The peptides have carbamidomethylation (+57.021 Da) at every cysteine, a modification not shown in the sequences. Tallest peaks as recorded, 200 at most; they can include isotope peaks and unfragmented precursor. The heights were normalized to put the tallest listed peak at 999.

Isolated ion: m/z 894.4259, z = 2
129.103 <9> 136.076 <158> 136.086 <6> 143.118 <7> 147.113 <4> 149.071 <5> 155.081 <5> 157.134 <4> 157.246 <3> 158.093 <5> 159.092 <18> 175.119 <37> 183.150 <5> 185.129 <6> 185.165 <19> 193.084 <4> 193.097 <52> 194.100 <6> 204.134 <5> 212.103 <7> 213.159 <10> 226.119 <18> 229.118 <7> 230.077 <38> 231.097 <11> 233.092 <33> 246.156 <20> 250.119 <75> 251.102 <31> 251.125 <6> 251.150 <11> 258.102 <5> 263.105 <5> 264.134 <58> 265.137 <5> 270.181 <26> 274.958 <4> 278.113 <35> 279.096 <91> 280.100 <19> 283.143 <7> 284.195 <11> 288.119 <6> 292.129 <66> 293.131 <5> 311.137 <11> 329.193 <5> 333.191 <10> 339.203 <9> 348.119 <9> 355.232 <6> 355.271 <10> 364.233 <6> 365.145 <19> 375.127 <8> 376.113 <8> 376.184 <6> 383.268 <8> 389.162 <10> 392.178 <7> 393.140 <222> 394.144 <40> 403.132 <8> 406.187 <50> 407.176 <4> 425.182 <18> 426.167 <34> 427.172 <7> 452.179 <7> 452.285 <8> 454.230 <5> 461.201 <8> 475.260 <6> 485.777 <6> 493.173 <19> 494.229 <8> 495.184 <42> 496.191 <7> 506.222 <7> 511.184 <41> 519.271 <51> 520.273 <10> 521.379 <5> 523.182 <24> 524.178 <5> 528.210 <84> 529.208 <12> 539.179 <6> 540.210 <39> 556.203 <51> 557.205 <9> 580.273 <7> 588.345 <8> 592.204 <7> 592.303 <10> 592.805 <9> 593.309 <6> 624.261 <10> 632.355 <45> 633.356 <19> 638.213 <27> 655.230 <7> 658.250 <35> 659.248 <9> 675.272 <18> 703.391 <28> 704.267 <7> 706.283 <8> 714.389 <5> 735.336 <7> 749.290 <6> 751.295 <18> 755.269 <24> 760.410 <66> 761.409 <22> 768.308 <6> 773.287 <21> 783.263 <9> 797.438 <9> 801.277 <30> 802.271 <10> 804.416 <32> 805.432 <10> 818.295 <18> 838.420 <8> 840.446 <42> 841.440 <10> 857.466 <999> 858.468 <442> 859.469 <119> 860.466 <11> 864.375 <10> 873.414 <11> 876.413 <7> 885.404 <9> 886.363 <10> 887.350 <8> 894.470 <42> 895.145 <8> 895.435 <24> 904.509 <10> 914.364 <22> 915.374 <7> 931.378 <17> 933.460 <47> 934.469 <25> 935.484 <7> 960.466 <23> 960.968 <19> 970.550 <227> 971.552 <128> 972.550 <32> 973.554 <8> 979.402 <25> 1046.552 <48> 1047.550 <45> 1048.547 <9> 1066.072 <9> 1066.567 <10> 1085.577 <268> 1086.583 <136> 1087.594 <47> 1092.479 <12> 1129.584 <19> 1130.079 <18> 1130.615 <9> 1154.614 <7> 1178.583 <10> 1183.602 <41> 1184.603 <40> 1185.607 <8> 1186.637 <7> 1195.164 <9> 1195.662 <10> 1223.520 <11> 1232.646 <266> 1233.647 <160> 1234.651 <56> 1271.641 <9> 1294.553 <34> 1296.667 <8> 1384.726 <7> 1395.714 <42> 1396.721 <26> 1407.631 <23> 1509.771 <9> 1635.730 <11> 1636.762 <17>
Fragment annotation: 175.119 y1 +R, 246.156 y2 +A, 406.187 y3 +C, 519.271 y4 +L, 632.355 y5 +L, 703.391 y6 +A, 760.410 y7 +G, 857.466 y8 +P, 970.550 y9 +L, 485.777 y9^2+, 1085.577 y10 +D, 1232.646 y11 +F, 1395.714 y12 +Y, 279.096 b2 +YD, 393.140 b3 +N, 556.203 b4 +Y, 818.295 b6 +FD, 931.378 b7 +L, 158.093 y1-NH3, 389.162 y3-NH3, 840.446 y8-NH3, 375.127 b3-H2O, 376.113 b3-NH3, 539.179 b4-NH3, 801.277 b6-NH3, 914.364 b7-NH3, 251.102 a2, 365.145 a3, 528.210 a4, 155.081 PG internal, 157.134 AL-CO internal, 185.129 AL internal, 226.119 PGA internal, 229.118 DL internal, 230.077 DN internal, 250.119 NY-CO internal, 263.105 FD internal, 278.113 NY internal, 283.143 YF-CO internal, 311.137 YF internal, 339.203 LPGA internal, 355.232 GALL internal, 376.184 FDL internal, 425.182 NYF internal, 426.167 YFD internal, 452.285 PGALL internal, 540.210 DNYF internal, 136.076 imm(Y), 280.100 b2 isotope, 394.144 b3 isotope, 427.172 YFD internal isotope, 520.273 y4 isotope, 557.205 b4 isotope, 633.356 y5 isotope, 761.409 y7 isotope, 858.468 y8 isotope, 859.469 y8 2nd isotope, 860.466 y8 3rd isotope, 915.374 b7-NH3 isotope, 971.552 y9 isotope, 972.550 y9 2nd isotope, 973.554 y9 3rd isotope, 1086.583 y10 isotope, 1087.594 y10 2nd isotope, 1233.647 y11 isotope, 1234.651 y11 2nd isotope, 1396.721 y12 isotope
Assignment: YDNYFDLPGALLCAR - 99%
PTMs: only the fixed ones
Precursor error: +1.3 ppm
Intensity explained: 72%
Backbone bonds with an ion: 13 of 14
Protein: 5'-nucleotidase domain-containing protein 1 (NT5DC1, Q5TFE4)
Residues: 127-141
Organism: Homo sapiens
Precursor neutral mass: 1786.837 Da
Order not shown by the fragments: Y1-D2

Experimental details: The sample was prepared from Homo sapiens. Recorded for this sample: run type: fraction series; strain: Hep3B; material: cells; health: hepatocellular carcinoma; method: Q Exactive, data-dependent LC-MS/MS; fraction: fraction 14. Fragmentation was done with HCD.